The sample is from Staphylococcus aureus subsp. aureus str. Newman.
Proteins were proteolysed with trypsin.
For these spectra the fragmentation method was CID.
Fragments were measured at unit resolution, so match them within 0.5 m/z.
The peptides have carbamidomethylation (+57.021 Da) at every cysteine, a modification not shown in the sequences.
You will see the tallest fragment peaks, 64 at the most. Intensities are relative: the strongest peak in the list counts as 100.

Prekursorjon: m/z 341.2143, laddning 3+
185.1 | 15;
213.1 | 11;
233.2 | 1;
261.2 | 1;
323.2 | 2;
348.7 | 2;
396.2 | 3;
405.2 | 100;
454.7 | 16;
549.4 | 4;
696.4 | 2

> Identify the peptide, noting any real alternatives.
* IVLFSHLGK[Label:13C(6)15N(2)] 0.99

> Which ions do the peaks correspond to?
a2 (185.1) | b2 (213.1) | y7-H2O^2 (396.2) | y7^2 (405.2) | y8^2 (454.7) | y5 (549.4) | y6 (696.4)